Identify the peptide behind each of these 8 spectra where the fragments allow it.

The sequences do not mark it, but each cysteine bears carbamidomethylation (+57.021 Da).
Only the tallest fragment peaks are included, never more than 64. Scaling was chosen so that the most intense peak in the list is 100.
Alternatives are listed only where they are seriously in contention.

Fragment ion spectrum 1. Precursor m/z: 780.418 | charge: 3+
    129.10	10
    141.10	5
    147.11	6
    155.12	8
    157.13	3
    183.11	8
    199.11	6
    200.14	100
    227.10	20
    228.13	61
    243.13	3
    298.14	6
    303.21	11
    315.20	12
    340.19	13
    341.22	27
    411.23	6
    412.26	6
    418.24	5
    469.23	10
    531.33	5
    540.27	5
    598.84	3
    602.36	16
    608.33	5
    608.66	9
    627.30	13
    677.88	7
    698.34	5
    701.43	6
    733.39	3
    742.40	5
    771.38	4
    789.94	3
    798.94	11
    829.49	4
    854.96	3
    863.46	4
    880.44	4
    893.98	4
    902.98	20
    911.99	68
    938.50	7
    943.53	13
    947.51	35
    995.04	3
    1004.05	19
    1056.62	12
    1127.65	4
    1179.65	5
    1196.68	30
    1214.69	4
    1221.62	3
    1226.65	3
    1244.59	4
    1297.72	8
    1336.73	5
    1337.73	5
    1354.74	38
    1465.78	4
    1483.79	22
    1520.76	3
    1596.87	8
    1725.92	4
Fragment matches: no ion series assigned
Likeliest peptide: no reliable match
Observed mass: 2338.232 Da

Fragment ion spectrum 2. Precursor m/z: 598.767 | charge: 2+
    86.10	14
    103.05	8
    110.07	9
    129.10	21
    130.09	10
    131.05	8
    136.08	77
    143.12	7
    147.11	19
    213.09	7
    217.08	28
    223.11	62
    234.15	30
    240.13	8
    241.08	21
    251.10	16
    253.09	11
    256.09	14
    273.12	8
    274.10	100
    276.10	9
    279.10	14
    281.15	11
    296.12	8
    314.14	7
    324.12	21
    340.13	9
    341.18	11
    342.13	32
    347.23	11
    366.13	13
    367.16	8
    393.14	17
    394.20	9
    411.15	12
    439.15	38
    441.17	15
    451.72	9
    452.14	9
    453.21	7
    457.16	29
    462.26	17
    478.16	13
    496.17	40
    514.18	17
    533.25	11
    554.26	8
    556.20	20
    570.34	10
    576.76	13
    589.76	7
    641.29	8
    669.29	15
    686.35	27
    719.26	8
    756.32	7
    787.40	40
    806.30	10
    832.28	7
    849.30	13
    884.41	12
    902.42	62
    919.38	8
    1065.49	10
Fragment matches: 147.11 = y1 +K, 234.15 = y2 +S, 347.23 = y3 +I, 462.26 = y4 +D, 686.35 = y6 +SH, 787.40 = y7 +T, 394.20 = y7++, 902.42 = y8 +D, 451.72 = y8++, 1065.49 = y9 +Y, 533.25 = y9++, 129.10 = y1-H2O, 130.09 = y1-NH3, 884.41 = y8-H2O, 340.13 = internal SHD, 441.17 = internal DTSH, 453.21 = internal SHDI, 86.10 = Imm-L/I, 110.07 = Imm-H, 136.08 = Imm-Y
Likeliest peptide: [+42.0106]-SYDTSHDISK selected as M+2
Probability: 90%
Modified residues: acetylation on the N-terminus | Molecular formula: C50H75N13O21 | Observed mass: 1195.519 Da (M+2 peak) | Residues whose order the peaks leave open: S5-H6

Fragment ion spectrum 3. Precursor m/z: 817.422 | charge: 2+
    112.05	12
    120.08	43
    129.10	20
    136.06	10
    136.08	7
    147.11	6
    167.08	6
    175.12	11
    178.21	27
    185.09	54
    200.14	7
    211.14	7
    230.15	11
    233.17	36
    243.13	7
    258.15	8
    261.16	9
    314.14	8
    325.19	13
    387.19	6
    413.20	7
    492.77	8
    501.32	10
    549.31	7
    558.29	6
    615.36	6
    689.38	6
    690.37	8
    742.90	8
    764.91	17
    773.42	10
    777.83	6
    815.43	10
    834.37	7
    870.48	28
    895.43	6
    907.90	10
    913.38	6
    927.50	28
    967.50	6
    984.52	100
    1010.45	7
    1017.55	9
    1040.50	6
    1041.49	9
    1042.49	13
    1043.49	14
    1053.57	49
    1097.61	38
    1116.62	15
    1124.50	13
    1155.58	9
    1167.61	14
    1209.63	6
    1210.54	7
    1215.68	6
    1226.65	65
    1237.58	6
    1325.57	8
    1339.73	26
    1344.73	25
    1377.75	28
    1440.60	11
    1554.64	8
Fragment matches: no ion series assigned
Likeliest peptide: no reliable match
Observed mass: 1632.829 Da

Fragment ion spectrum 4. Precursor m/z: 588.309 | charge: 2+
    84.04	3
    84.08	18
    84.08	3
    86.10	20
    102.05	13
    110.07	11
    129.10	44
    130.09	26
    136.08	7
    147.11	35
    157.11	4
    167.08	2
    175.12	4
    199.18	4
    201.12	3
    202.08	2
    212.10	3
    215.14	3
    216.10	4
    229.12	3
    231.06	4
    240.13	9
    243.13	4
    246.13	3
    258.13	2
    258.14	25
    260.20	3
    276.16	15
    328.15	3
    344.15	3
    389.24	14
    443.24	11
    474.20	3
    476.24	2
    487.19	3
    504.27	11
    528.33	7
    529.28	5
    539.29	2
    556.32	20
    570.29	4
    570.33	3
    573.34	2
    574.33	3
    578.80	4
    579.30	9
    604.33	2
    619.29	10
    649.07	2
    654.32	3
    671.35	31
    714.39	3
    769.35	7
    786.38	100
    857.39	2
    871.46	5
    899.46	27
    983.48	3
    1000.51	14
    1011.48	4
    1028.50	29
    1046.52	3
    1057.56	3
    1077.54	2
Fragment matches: 147.11 = y1 +K, 276.16 = y2 +E, 389.24 = y3 +L, 504.27 = y4 +D, 619.29 = y5 +N[+0.9840], 443.24 = b4, 556.32 = b5 +L, 671.35 = b6 +N[+0.9840], 786.38 = b7 +D, 899.46 = b8 +L, 1028.50 = b9 +E, 129.10 = y1-H2O, 130.09 = y1-NH3, 258.14 = y2-H2O, 539.29 = b5-NH3, 654.32 = b6-NH3, 769.35 = b7-NH3, 1011.48 = b9-NH3, 528.33 = a5, 871.46 = a8, 1000.51 = a9, 578.80 = precursor-H2O++, 579.30 = precursor-NH3++, 201.12 = internal LN[+0.9840]-CO, 215.14 = internal LE-CO, 216.10 = internal SQ, 229.12 = internal LN[+0.9840], 231.06 = internal N[+0.9840]D, 243.13 = internal LE, 344.15 = internal LN[+0.9840]D, 84.04 = Imm-E-H2O, 84.08 = Imm-K-NH3, 86.10 = Imm-L/I, 102.05 = Imm-E
Likeliest peptide: RSQALN[+0.9840]DLEK selected as M+1
Probability: 99%
Modified residues: deamidation on N6 | Molecular formula: C48H83N15O19 | Observed mass: 1174.603 Da (M+1 peak) | Residues whose order the peaks leave open: R1-A4

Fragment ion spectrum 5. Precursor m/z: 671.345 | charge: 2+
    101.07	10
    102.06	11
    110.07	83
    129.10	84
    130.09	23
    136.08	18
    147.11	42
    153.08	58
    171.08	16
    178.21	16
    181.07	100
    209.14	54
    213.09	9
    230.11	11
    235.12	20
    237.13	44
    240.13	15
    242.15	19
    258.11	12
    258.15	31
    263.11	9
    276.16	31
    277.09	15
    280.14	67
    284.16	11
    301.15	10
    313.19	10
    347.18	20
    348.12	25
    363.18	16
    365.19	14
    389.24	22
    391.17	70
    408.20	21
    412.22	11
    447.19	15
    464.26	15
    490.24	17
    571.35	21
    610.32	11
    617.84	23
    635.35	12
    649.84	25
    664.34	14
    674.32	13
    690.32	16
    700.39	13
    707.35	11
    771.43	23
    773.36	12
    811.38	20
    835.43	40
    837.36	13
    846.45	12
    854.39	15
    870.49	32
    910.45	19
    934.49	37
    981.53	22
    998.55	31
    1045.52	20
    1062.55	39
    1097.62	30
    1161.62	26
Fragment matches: 147.11 = y1 +K, 276.16 = y2 +E, 389.24 = y3 +I, 635.35 = y5 +M[+15.9949]V, 835.43 = y7 +AE, 934.49 = y8 +V, 1062.55 = y9 +Q, 1161.62 = y10 +V, 129.10 = y1-H2O, 130.09 = y1-NH3, 258.15 = y2-H2O, 571.35 = y5-CH4SO, 700.39 = y6-CH4SO, 771.43 = y7-CH4SO, 870.49 = y8-CH4SO, 998.55 = y9-CH4SO, 1045.52 = y9-NH3, 1097.62 = y10-CH4SO, 348.12 = internal AEM[+15.9949], 447.19 = internal VAEM[+15.9949], 101.07 = Imm-Q, 102.06 = Imm-E, 110.07 = Imm-H
Likeliest peptide: [+42.0106]-HVQVAEM[+15.9949]VIEK selected as M+1
Probability: 90%
Modified residues: acetylation on the N-terminus and oxidation on M7 | Molecular formula: C58H97N15O19S | Observed mass: 1340.675 Da (M+1 peak) | Residues whose order the peaks leave open: A5-E6, M7-V8

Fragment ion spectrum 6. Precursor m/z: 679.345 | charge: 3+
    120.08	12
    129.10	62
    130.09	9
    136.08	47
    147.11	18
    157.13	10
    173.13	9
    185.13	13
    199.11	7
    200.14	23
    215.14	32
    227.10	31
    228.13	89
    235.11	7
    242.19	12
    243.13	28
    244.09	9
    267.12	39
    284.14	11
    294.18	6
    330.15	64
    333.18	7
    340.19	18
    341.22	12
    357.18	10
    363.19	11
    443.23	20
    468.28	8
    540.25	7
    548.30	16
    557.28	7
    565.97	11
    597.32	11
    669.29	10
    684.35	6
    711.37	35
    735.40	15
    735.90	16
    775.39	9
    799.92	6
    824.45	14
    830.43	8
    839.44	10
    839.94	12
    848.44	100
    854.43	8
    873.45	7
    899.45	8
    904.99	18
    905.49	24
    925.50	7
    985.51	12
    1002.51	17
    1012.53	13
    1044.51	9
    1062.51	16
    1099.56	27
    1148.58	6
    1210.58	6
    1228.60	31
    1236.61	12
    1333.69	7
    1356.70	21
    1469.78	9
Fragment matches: no ion series assigned
Likeliest peptide: no peptide assigned
Observed mass: 2035.013 Da

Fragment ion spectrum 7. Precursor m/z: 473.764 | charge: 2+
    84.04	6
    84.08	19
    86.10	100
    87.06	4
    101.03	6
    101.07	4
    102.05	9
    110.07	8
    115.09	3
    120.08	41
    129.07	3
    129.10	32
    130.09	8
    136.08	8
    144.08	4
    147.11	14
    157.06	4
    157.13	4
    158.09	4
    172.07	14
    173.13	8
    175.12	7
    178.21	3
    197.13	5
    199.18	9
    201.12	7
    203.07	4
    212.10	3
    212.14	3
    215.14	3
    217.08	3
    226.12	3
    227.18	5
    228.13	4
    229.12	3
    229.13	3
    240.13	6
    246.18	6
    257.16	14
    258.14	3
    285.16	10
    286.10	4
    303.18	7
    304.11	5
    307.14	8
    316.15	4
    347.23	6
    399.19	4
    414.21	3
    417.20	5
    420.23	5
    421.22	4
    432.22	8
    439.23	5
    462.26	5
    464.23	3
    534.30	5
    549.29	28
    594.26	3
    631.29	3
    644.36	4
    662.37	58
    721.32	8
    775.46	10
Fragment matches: 147.11 = y1 +K, 246.18 = y2 +V, 347.23 = y3 +T, 462.26 = y4 +D, 549.29 = y5 +S, 662.37 = y6 +L, 775.46 = y7 +I, 129.10 = y1-H2O, 130.09 = y1-NH3, 644.36 = y6-H2O, 286.10 = internal SDT-H2O, 304.11 = internal SDT, 316.15 = internal LSD, 417.20 = internal LSDT, 84.08 = Imm-K-NH3, 86.10 = Imm-L/I
Likeliest peptide: [+42.0106]-GAILSDTVK selected as M+1
Probability: 90%
Modified residues: acetylation on the N-terminus | Molecular formula: C41H72N10O15 | Observed mass: 945.513 Da (M+1 peak) | Residues whose order the peaks leave open: G1-A2

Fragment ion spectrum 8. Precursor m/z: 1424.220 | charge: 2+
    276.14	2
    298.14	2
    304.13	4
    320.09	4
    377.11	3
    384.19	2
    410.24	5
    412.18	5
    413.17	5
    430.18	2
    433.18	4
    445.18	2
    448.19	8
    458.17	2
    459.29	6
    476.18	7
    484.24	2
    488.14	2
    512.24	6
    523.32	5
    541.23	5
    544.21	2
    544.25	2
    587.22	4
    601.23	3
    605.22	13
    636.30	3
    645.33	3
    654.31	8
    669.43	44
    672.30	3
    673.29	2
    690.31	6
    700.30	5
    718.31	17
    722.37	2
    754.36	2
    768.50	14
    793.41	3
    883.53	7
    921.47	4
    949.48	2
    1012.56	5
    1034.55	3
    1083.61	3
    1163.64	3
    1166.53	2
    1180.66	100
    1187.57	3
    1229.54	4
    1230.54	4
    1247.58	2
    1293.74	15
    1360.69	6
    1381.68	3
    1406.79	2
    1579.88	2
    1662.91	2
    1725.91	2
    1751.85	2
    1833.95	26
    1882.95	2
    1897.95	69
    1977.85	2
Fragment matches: no ion series assigned
Likeliest peptide: unassigned
Observed mass: 2846.425 Da

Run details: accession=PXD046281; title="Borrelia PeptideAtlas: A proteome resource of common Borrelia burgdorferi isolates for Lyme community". The sample comes from Borreliella burgdorferi. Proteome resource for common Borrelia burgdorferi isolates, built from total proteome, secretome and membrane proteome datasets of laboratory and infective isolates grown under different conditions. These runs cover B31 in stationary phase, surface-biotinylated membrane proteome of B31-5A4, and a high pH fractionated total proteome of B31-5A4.